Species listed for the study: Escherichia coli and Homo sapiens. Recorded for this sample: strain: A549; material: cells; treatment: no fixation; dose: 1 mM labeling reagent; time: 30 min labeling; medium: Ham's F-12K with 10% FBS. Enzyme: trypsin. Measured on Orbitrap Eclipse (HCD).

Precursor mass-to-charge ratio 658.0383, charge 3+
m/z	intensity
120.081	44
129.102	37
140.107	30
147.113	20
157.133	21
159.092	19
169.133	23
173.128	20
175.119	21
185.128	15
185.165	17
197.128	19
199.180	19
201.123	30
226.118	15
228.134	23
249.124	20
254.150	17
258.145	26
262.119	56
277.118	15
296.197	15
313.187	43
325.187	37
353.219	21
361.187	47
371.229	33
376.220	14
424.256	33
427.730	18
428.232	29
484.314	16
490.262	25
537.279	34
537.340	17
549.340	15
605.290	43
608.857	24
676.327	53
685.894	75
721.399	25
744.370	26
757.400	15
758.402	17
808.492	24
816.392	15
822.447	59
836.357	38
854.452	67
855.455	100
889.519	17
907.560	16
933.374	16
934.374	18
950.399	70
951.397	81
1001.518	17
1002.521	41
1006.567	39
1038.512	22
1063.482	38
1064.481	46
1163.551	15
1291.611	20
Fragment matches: {"175.119": "y1 +R", "537.279": "y5", "721.399": "y6 +K[+56.0262]", "822.447": "y7 +T", "1006.567": "y8 +K[+56.0262]", "608.857": "y10++ +PI", "685.894": "y12++ +PG", "262.119": "b2 +FN", "361.187": "b3 +V", "313.187": "int K[+56.0262]GA", "549.340": "int PGPIK[+56.0262]", "120.081": "immonium F"}
Candidates, best first:
- FNVIQPGPIK[+56.0262]TK[+56.0262]GAFSR | high, 90%
Elemental formula: C92H146N24O24
Precursor mass error: -0.6 ppm
Residues whose order the peaks leave open: F1-N2, I4-Q5, P6-G7, P8-I9, G13-S16